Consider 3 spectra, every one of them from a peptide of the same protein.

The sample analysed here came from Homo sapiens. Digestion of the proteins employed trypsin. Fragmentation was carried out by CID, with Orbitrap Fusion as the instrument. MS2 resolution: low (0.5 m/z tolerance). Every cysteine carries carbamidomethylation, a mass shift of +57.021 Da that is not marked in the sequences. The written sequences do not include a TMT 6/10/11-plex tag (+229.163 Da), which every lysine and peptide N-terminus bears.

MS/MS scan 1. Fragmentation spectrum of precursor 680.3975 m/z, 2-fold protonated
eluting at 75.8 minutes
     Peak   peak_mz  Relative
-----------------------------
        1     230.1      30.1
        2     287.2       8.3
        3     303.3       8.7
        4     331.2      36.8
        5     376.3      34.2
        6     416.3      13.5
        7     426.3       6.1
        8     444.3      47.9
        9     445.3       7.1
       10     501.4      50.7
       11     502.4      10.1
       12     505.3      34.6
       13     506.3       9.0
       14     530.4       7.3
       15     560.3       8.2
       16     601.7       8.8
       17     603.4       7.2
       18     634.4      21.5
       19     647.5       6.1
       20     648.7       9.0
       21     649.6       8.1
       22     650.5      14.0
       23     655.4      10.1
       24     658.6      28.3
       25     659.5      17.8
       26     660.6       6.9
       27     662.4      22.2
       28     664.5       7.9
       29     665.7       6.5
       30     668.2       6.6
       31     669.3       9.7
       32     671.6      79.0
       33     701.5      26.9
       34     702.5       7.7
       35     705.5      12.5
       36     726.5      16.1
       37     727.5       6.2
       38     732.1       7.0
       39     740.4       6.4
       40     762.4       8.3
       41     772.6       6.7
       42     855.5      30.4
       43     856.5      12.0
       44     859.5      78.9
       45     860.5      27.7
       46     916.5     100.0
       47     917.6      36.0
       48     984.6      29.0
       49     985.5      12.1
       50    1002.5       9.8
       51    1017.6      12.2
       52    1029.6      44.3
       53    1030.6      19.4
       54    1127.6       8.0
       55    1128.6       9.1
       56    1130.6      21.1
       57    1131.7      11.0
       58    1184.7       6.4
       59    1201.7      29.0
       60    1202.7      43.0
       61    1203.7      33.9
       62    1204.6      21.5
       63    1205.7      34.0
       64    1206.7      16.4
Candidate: TLGPGAEEK
Match probability: 99%
Explained peaks: y7 916.5 | p-18(2+) 671.6 | y6 859.5 | b3 501.4 | b2 444.3 | y8 1029.6 | b1 331.2 | y7+i 917.6 | y2 505.3 | y1 376.3 | b7 855.5 | b8 984.6 | y6+i 860.5 | y3 634.4 | y8+i 1030.6 | b6 726.5 | a2 416.3 | y4 705.5 | b8+i 985.5 | b7+i 856.5 | b3+i 502.4 | b5 655.4 | y2+i 506.3 | a1 303.3 | y5 762.4 | b2+i 445.3 | b6+i 727.5 | b2-18 426.3

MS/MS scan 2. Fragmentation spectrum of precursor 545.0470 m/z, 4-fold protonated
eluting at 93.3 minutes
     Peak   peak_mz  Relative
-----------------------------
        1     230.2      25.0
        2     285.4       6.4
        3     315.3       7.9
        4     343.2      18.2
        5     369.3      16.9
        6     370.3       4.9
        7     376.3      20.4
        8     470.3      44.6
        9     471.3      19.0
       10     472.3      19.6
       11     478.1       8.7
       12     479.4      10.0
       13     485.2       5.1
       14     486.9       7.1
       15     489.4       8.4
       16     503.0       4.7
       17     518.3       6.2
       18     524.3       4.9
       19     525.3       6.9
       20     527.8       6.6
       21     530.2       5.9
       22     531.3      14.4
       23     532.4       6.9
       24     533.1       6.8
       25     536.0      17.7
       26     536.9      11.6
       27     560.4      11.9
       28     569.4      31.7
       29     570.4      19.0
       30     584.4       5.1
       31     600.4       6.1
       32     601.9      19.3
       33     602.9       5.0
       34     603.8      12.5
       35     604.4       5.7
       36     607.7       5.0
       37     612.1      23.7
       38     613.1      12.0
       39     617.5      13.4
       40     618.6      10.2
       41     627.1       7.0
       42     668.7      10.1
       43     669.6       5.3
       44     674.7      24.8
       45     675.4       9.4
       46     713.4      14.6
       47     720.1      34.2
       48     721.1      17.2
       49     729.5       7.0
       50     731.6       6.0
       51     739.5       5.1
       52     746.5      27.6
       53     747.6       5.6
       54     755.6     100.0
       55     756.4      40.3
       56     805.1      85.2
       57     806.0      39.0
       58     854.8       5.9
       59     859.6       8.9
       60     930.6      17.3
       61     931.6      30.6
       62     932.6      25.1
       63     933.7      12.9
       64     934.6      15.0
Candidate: STTWLHPVTGEAVVTGHR
Match probability: 99%
Explained peaks: b12(2+) 755.6 | b13(2+) 805.1 | y4 470.3 | b11(2+) 720.1 | y5 569.4 | b12-18(2+) 746.5 | y12(2+) 612.1 | y4+i 471.3 | y3 369.3 | b9(2+) 627.1 | y5(2+) 285.4 | b14(2+) 854.8 | y7 739.5

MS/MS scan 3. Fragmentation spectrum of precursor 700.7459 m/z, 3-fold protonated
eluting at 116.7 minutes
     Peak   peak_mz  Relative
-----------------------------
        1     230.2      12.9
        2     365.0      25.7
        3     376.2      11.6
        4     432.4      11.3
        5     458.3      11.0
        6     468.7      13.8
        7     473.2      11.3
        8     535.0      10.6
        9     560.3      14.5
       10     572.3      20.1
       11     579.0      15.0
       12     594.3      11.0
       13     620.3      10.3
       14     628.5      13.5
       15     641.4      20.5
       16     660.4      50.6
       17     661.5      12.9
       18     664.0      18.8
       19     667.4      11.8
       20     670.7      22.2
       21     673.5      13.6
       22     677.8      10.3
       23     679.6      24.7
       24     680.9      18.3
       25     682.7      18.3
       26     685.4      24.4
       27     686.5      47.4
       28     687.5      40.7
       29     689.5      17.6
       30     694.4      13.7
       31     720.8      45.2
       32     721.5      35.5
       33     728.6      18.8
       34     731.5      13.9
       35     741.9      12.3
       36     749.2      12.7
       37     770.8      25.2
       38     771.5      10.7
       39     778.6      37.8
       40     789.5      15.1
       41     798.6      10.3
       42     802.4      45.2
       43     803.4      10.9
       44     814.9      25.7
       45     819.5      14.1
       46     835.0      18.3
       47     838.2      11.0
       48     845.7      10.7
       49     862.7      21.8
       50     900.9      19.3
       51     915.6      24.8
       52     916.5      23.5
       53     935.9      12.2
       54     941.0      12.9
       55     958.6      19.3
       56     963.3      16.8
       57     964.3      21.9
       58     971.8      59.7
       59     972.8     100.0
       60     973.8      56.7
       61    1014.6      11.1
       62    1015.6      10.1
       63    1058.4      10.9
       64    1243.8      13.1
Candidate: AMLDAALVQTEPVKR
Match probability: 99%
Explained peaks: b4 660.4 | y11(2+) 720.8 | b6 802.4 | y12(2+) 778.6 | y4(2+) 365.0 | b7 915.6 | y10(2+) 685.4 | b9(2+) 572.3 | y6 958.6 | y14(2+) 900.9 | y4 728.6 | y13(2+) 835.0 | b5 731.5 | b10 1243.8 | b4+i 661.5 | b2 432.4 | b8 1014.6 | b7(2+) 458.3 | b6+i 803.4

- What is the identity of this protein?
  Pleckstrin homology domain-containing family A member 5 (PLEKHA5, Q9HAU0).

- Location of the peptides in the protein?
  STTWLHPVTGEAVVTGHR (35-52), AMLDAALVQTEPVKR (262-276), TLGPGAEEK (483-491).

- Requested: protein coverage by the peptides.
  42 of 1116 residues (4%).